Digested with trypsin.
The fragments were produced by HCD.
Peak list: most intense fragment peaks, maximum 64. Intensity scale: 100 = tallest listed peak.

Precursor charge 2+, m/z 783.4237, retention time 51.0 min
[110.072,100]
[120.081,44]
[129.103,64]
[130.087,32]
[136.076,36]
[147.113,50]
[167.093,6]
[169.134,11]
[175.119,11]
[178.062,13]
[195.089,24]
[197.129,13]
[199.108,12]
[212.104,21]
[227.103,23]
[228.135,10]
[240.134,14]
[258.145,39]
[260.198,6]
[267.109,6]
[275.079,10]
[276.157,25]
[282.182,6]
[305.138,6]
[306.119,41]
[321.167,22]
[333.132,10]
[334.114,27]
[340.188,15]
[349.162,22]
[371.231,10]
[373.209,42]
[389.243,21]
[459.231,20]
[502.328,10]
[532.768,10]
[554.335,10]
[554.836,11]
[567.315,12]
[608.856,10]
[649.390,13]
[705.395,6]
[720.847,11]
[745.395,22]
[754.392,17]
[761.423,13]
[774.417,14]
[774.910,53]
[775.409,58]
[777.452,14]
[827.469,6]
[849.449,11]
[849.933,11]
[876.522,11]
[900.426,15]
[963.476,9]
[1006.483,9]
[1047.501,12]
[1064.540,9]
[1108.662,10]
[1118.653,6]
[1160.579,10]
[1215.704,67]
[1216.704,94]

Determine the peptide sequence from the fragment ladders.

With a charge of 2+, the precursor at m/z 783.4237 amounts to 1564.833 Da as a neutral molecule.

Start at 19.018 (water plus a proton) and follow the y series from the C-terminus:
y1 147.113: +128.095 = K
y2 276.157: +129.044 = E
y3 389.243: +113.086 = L/I
y4 502.328: +113.085 = L/I
y5 649.390: +147.062 = F
y6 777.452: +128.062 = Q
y7 876.522: +99.070 = V
y9 1118.653: +242.131 = a gap that could be E + L/I, or K + N
y10 1215.704: +97.051 = P
The gap from the last y ion to the whole peptide (MH+) is 350.14, which corresponds to an unassigned stretch

What the steps support is [gap 350.14]P[gap 242.131]VQFLLEK; they leave the rest open. I and L are not distinguished.

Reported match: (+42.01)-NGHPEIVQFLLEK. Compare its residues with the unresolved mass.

350.14 = (+42.01)-NGH (calculated 350.134)
242.131 = EI (calculated 242.127)
The peptide's calculated mass is 1564.825 Da.

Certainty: 0.99
Peak assignments:
110.072,imm H
1216.704,y10 iso1
1215.704,y10
129.103,y1-H2O
775.409,prec-NH3++ iso1
774.910,prec-NH3++
147.113,y1
120.081,imm F
258.145,y2-H2O
130.087,y1-NH3
334.114,b3-NH3
276.157,y2
195.089,internal GH
227.103,internal PE
389.243,y3
459.231,b8++
340.188,internal PEI
900.426,b8-NH3
777.452,y6
774.417,prec-H2O++
649.390,y5
1047.501,b9-NH3
567.315,internal PEIVQ
199.108,internal PE-CO
876.522,y7
502.328,y4
333.132,b3-H2O
532.768,b9++
1160.579,b10-NH3
371.231,y3-H2O
228.135,internal VQ
167.093,internal GH-CO
705.395,y12++
1118.653,y9